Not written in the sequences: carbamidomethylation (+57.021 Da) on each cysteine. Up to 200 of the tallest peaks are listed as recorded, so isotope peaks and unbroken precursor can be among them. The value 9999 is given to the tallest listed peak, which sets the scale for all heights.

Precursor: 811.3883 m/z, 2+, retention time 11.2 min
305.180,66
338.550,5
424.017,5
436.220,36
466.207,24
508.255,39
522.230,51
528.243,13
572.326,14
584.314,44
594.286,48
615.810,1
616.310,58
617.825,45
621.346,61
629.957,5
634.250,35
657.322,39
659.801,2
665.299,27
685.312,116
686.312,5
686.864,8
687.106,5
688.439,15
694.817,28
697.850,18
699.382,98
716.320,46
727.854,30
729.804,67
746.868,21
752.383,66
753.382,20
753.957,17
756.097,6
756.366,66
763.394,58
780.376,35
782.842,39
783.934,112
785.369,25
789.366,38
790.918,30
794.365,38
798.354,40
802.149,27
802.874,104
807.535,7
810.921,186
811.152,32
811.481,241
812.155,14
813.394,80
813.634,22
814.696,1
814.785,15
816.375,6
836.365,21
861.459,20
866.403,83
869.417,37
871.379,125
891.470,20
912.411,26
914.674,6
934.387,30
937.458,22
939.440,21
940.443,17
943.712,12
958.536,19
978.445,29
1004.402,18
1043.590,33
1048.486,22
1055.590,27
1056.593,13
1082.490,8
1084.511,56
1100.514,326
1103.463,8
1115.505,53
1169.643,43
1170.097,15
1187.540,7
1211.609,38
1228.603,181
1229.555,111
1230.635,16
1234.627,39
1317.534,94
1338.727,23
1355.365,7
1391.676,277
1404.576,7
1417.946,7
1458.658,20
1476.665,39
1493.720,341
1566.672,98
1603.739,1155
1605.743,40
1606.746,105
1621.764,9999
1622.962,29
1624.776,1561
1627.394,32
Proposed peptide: ETYKYADMLAMSAK, probability 90%
PTMs: none
Formula: C71H112N16O23S2
Monoisotopic mass: 1620.7528 Da
Mass error: +5.7 ppm
Intensity explained: 65%
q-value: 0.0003
Source protein: Tryptophanase (tnaA, Q8XB34)
Location: 256-269
Taxon: Escherichia coli
Stretches of unproven order: M8-L9, S12-K14
Peak assignments: 305.180 [y3], 436.220 [y4], 657.322 [a5], 685.312 [b5], 686.312 [b5 iso1], 729.804 [b13-17^2+], 746.868 [y13^2+], 756.366 [b6], 802.874 [parent-17^2+], 866.403 [y8], 871.379 [b7], 937.458 [y9], 1082.490 [y10-18], 1100.514 [y10], 1115.505 [b9], 1228.603 [y11], 1391.676 [y12], 1621.764 [parent]

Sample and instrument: The biological source of the sample is Escherichia coli. Sample conditions: material: affinity-purified GFP-mCherry reporter protein; extract: trypsin and chymotrypsin digest. Digest: trypsin. The instrument was timsTOF Pro.